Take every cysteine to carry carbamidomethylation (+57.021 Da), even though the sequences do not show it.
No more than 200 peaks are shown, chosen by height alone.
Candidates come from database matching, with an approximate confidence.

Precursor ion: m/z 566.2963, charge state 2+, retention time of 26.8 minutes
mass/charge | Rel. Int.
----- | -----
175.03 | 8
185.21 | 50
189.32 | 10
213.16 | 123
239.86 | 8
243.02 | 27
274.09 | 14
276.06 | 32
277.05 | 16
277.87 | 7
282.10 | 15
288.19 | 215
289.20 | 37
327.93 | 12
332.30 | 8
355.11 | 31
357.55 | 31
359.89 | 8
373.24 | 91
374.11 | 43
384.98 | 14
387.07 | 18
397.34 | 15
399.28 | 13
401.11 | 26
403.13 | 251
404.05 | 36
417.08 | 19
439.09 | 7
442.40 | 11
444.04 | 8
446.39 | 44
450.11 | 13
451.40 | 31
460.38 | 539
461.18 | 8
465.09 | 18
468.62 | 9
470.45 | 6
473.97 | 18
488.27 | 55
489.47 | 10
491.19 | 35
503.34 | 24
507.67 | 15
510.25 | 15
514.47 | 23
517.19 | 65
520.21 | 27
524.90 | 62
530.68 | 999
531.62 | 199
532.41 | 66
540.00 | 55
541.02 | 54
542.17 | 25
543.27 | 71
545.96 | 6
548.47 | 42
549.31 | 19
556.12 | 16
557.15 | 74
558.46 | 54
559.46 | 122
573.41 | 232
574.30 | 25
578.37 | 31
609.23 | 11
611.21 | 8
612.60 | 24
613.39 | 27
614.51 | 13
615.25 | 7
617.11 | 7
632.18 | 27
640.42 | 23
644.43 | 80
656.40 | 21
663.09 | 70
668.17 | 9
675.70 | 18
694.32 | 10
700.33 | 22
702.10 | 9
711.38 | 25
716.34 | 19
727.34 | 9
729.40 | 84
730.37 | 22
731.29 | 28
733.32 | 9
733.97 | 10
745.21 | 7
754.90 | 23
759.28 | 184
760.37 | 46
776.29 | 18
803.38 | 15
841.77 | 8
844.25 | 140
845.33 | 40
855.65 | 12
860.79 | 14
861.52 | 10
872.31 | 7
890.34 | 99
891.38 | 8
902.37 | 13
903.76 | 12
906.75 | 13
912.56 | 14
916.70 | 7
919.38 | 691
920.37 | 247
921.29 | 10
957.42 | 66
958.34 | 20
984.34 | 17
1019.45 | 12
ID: VICDAGIDIR
Conf.: confident
Modifications: only the fixed ones
Precursor error: +2.3 ppm
Matched intensity: 51%
Bond coverage: 7 of 9
Measured neutral mass: 1130.578 Da
Peak assignments: {"288.19": "y2", "403.13": "y3", "573.41": "y5", "644.43": "y6", "759.28": "y7", "919.38": "y8", "460.38": "y8^2+", "213.16": "b2", "373.24": "b3", "488.27": "b4", "559.46": "b5", "729.40": "b7", "844.25": "b8", "957.42": "b9", "355.11": "b3-H2O", "711.38": "b7-H2O", "185.21": "a2", "404.05": "y3 M+1", "489.47": "b4 M+1", "574.30": "y5 M+1", "730.37": "b7 M+1", "760.37": "y7 M+1", "845.33": "b8 M+1", "920.37": "y8 M+1", "958.34": "b9 M+1"}

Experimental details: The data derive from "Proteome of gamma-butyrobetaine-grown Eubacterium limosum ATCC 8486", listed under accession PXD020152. Source species: Eubacterium limosum. Recorded for this sample: strain: ATCC 8486; genome: CP019962.1; material: cells; treatment: gamma-butyrobetaine as growth substrate; dose: 50 mM; medium: defined anaerobic low salt medium. Enzymatic digestion was performed using trypsin. Spectra from Orbitrap Fusion. The fragment scans are low resolution (about ±0.5 m/z).